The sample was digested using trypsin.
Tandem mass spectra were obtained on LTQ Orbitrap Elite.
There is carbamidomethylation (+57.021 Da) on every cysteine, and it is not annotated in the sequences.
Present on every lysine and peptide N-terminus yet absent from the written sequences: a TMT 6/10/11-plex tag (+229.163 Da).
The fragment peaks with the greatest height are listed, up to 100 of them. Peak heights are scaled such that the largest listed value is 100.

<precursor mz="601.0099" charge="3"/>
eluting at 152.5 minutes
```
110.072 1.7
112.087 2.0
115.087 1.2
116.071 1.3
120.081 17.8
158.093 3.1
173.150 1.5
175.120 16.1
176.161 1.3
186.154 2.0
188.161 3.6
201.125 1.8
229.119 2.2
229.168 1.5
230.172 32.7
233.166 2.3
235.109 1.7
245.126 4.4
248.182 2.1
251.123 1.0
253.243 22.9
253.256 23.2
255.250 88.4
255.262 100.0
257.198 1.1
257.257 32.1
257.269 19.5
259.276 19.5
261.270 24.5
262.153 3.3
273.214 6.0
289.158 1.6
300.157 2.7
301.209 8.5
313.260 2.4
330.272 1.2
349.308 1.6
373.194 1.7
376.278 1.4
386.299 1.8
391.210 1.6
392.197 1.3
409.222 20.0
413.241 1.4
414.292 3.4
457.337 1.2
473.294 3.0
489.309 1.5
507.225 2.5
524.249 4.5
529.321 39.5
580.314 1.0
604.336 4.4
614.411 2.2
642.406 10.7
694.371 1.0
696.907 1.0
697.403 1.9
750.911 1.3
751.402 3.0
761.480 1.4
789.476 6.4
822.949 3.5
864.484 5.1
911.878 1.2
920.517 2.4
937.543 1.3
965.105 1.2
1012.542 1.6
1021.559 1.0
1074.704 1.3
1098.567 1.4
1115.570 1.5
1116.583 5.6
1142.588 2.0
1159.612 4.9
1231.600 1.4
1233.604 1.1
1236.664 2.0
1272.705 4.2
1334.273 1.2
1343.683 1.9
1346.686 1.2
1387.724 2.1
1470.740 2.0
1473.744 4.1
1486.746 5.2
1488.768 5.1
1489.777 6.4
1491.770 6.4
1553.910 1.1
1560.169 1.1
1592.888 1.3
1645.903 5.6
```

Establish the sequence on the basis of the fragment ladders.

The uncharged mass of the precursor at m/z 601.0099 (3+) is 1800.008 Da.

y series read C-terminus first; origin at water plus a proton (19.018):
y1 175.120: +156.102 = R
y2 262.153: +87.033 = S
y3 409.222: +147.069 = F
y4 524.249: +115.027 = D
y6 1012.542: +488.293 = tentatively K(+229.16) + M, order unknown
y7 1159.612: +147.070 = F
y8 1272.705: +113.093 = L/I
y9 1387.724: +115.019 = D
Interval from the last y ion to the full peptide (MH+): 413.29 = tentatively A + L/I, after taking off the terminal +229.16, order unknown

b ions read from the N-terminal end; the starting point is a proton (1.007):
b1 301.209: +300.202 = A with the terminal +229.16
b2 414.292: +113.083 = L/I
b3 529.321: +115.029 = D
b4 642.406: +113.085 = L/I
b5 789.476: +147.070 = F
b6 920.517: +131.041 = M

Joining the ladders at b 920.517 and y 524.249: 357.26 = K(+229.16)

Assigned peptide ALDIFMKDFSR, theoretical mass 1800.001 Da. The ladders do not distinguish L from I.

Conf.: very strong
Peak assignments:
* 175.120 = y1
* 262.153 = y2
* 409.222 = y3
* 524.249 = y4
* 1012.542 = y6
* 1159.612 = y7
* 580.314 = y7++
* 1272.705 = y8
* 1387.724 = y9
* 694.371 = y9++
* 750.911 = y10++
* 301.209 = b1
* 414.292 = b2
* 529.321 = b3
* 642.406 = b4
* 789.476 = b5
* 920.517 = b6
* 696.907 = b8++
* 158.093 = y1-NH3
* 245.126 = y2-NH3
* 391.210 = y3-H2O
* 392.197 = y3-NH3
* 507.225 = y4-NH3
* 864.484 = y5-NH3
* 1142.588 = y7-NH3
* 273.214 = a1
* 386.299 = a2
* 614.411 = a4
* 761.480 = a5
* 604.336 = MKD internal
* 751.402 = FMKD internal
* 112.087 = imm(R-NH3)
* 120.081 = imm(F)
* 230.172 = tag ion